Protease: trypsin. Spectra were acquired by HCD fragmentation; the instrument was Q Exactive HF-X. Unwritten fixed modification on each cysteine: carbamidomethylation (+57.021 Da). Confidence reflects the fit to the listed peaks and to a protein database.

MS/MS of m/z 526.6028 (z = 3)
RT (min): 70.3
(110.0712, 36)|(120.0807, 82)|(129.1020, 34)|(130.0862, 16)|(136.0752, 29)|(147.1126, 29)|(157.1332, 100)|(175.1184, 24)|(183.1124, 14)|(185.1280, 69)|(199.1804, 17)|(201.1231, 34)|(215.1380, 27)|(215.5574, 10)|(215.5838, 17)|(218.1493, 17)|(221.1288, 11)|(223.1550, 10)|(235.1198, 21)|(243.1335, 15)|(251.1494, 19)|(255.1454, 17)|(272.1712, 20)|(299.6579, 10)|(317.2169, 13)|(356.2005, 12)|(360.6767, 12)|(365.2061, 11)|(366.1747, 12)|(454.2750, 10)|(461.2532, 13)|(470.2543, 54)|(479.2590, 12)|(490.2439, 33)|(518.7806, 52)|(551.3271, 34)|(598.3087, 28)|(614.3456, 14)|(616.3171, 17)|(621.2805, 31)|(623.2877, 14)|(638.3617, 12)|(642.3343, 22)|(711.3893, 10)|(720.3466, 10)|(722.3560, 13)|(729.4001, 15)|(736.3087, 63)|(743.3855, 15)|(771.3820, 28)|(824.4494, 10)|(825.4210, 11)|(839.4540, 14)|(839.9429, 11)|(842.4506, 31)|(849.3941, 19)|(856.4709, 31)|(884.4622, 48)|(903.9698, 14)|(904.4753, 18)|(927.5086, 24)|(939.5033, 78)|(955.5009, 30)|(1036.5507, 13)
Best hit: EVHLHLLDMSMPR
How sure: confident, 99%
Could also be: none
Monoisotopic mass: 1576.7854 Da; Precursor mass error: +0.7 ppm; Explained intensity: 35%; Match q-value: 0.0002; Observed mass: 1576.787 Da
Fragment assignments: [(110.0712, "immonium H"), (175.1184, "y1"), (201.1231, "a2"), (255.1454, "y2-NH3"), (272.1712, "y2"), (299.6579, "b5-H2O^2"), (356.2005, "b6-H2O^2"), (365.2061, "b6^2"), (366.1747, "b3"), (461.2532, "b4-H2O"), (470.2543, "b8-H2O^2"), (479.2590, "b4"), (490.2439, "y4"), (598.3087, "b5-H2O"), (616.3171, "b5"), (621.2805, "y5"), (711.3893, "b6-H2O"), (729.4001, "b6"), (736.3087, "y6"), (849.3941, "y7"), (939.5033, "b8-H2O")]